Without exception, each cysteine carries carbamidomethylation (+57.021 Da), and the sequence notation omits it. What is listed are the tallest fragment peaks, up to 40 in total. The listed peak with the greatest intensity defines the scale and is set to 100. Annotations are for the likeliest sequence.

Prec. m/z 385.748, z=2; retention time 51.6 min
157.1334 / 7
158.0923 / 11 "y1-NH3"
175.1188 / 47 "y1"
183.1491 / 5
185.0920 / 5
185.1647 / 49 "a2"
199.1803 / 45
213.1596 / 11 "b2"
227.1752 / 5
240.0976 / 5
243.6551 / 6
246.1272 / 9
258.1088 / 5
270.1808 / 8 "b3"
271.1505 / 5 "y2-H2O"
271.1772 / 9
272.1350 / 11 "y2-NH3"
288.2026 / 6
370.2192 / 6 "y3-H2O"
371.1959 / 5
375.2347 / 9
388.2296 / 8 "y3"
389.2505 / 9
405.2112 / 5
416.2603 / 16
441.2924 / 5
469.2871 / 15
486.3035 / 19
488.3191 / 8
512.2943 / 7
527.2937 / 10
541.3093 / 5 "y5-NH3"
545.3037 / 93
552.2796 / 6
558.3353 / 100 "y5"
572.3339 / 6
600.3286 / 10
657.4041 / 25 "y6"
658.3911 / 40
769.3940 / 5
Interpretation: IVGLVNR, probability 0.99
PTMs: none; Chemical formula: C34H63N11O9; Calculated mass: 769.4810 Da; Share of listed intensity explained: 43%; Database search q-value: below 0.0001; Protein: Oxidoreductase, Gfo/Idh/MocA family (SPO1836, Q5LSD2)

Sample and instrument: Organisms in this study: Alteromonas macleodii and Ruegeria pomeroyi DSS-3. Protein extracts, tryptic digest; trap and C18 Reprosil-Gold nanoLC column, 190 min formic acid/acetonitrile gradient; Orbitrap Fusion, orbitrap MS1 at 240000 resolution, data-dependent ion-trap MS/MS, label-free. Conditions of this sample: strain: DSS-3; material: cells; medium: glucose + acetate. Protein digestion was performed with trypsin. Analysis was carried out on Orbitrap Fusion.